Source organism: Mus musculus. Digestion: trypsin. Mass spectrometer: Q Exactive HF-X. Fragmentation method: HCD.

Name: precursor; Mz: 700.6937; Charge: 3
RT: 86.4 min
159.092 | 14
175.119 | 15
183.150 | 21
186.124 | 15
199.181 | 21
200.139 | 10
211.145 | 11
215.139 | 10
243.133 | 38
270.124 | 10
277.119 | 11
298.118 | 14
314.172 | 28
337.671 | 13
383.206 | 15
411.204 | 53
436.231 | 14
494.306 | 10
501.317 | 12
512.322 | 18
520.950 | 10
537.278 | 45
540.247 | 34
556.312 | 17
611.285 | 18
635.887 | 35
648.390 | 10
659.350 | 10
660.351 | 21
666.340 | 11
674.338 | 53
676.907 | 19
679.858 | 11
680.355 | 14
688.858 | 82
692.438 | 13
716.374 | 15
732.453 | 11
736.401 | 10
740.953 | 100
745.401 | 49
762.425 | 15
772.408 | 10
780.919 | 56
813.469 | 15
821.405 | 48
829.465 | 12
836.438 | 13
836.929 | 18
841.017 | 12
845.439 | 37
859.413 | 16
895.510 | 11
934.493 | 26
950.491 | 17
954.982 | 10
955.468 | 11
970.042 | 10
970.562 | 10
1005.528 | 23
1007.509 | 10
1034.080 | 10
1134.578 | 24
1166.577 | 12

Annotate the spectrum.
159.092 is imm W, 175.119 is y1, 186.124 is internal GK, 215.139 is internal LE-CO, 243.133 is internal LE, 270.124 is a2, 298.118 is b2, 314.172 is internal LEA, 337.671 is y5++, 383.206 is a3, 411.204 is b3, 436.231 is y3, 537.278 is y4, 540.247 is b4, 611.285 is b5, 660.351 is y11++, 674.338 is y5, 679.858 is y12-H2O++, 680.355 is y12-H2O++ M+1, 688.858 is y12++, 736.401 is y13-H2O++, 745.401 is y13++, 772.408 is y14-NH3++, 780.919 is y14++, 821.405 is y6, 836.438 is y15-H2O++, 836.929 is y15-NH3++, 845.439 is y15++, 934.493 is y7, 1005.528 is y8, 1134.578 is y9, 1166.577 is b11

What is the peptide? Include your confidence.
(pyro)-QWLEALGGKEALFHTFNR - high